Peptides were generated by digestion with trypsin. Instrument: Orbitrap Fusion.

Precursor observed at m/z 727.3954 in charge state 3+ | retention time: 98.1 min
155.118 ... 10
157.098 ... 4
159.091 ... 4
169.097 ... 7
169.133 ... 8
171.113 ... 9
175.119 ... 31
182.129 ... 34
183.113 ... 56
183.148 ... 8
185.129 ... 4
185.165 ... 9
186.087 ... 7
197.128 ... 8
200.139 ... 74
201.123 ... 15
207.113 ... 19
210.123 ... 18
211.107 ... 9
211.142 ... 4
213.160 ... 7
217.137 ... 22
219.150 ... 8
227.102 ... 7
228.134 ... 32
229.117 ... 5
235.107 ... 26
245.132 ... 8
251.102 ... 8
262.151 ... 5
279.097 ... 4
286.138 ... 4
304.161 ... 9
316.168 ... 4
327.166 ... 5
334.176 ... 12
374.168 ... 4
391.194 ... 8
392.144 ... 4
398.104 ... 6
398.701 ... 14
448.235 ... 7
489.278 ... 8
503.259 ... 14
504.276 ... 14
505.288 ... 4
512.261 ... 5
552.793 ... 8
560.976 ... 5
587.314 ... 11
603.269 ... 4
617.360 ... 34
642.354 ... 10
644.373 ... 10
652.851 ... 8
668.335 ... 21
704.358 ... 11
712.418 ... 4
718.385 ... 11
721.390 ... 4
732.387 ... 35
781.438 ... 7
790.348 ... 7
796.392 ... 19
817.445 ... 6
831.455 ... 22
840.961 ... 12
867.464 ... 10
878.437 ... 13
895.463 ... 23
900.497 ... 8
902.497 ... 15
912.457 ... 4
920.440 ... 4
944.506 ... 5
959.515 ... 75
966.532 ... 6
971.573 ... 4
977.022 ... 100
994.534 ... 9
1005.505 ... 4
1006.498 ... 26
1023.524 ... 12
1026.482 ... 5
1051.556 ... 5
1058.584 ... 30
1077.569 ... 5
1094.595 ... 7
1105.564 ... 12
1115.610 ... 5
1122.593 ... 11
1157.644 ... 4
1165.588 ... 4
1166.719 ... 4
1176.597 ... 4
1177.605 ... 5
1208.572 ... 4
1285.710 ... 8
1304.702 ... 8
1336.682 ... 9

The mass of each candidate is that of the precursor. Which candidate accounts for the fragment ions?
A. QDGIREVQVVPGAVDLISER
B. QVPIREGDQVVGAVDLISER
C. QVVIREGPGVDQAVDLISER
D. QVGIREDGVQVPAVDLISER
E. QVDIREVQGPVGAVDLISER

QVPIREGDQVVGAVDLISER, candidate B. Matching b and y ions: 9 for A, 19 for B, 10 for C, 10 for D and 13 for E.

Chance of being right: 0.99
Peak assignments: 157.098 is int. VG; 169.133 is int. VP-28; 171.113 is int. AV; 175.119 is y1; 183.113 is int. IS-18; 183.148 is int. PI-28; 197.128 is int. VP; 200.139 is a2; 201.123 is int. IS; 210.123 is b2-18; 211.107 is b2-17; 211.142 is int. PI; 228.134 is b2; 229.117 is int. DL; 286.138 is int. AVD; 304.161 is y2; 374.168 is y3-17; 391.194 is y3; 448.235 is b8^2+; 503.259 is b9-18^2+; 504.276 is y4; 512.261 is b9^2+; 552.793 is b10-18^2+; 617.360 is y5; 668.335 is int. PIREGD; 721.390 is p-18^3+; 732.387 is y6; 831.455 is y7; 867.464 is a8; 878.437 is b8-17; 895.463 is b8; 902.497 is y8; 959.515 is y9; 977.022 is y18^2+; 994.534 is b19-18^2+; 1005.505 is b9-18; 1006.498 is b9-17; 1023.524 is b9; 1058.584 is y10; 1094.595 is a10; 1105.564 is b10-17; 1122.593 is b10; 1157.644 is y11; 1285.710 is y12